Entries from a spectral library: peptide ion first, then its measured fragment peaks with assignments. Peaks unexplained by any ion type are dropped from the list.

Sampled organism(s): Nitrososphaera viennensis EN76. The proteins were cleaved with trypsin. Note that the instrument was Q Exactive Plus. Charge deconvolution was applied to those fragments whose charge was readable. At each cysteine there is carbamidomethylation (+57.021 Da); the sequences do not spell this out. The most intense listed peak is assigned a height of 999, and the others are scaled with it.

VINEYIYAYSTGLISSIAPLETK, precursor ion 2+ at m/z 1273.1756
244.093 127 internal-NE
248.160 62 y2+
340.189 87 internal-PLE
407.156 330 internal-NEY
456.246 96 b4+
520.239 70 internal-INEY
569.329 49 y5-H2O+
587.340 999 y5+
591.311 65 a5+
619.311 143 b5+
658.377 450 y6+
732.391 87 b6+
945.521 606 y9+
966.496 99 b8+
1058.614 94 y10+
1228.724 99 y12+
1416.794 378 y14+
1579.857 459 y15+
1650.916 307 y16+
1813.954 356 y17+
Conf.: very strong

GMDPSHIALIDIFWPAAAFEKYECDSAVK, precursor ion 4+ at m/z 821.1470
229.118 64 internal-ID
240.134 129 internal-PAA
246.181 33 y2+
304.096 24 b3+
306.160 36 internal-FW-CO
311.171 61 internal-PAAA
317.217 17 y3+
334.154 58 internal-FW
376.186 27 internal-DIF
404.250 86 y4+
458.241 27 internal-PAAAF
587.284 14 internal-PAAAFE
679.312 37 y6+
738.324 71 b7+
759.354 13 y13++
794.869 18 y14++
808.350 35 y7+
809.356 119 b8+
922.437 167 b9+
971.413 99 y8+
1035.521 70 b10+
1099.518 26 y9+
1150.559 399 b11+
1228.554 60 y10+
1263.643 105 b12+
1375.602 37 y11+
1410.712 190 b13+
1446.643 20 y12+
1588.732 18 y14+
1685.781 999 y15+
1871.865 179 y16+
Conf.: very strong

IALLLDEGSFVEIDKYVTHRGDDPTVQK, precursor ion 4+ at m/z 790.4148
217.081 37 internal-DE-CO
227.176 312 internal-LL
229.118 121 internal-LD
245.077 64 internal-DE
257.160 88 y2-H2O+
258.144 97 y2-NH3+
275.171 101 y2+
298.212 999 b3+
302.099 64 internal-DEG
340.260 62 internal-LLL
342.203 85 internal-LLD
358.163 51 internal-LDE
374.238 43 y3+
383.301 151 a4+
389.130 45 internal-DEGS
411.296 291 b4+
426.234 36 internal-PTVQ
471.246 34 internal-LLDE
572.340 979 y5+
687.370 69 y6+
1253.617 37 y11+
1318.142 118 y23++
1515.754 61 y13+
1643.848 122 y14+
1758.874 137 y15+
1871.959 165 y16+
1982.993 57 y17-H2O+
2001.008 331 y17+
2100.070 295 y18+
2247.144 292 y19+
2334.170 124 y20+
2391.195 497 y21+
2502.221 76 y22-H2O+
2617.245 36 y23-H2O+
2635.259 666 y23+
2748.351 757 y24+
Conf.: very strong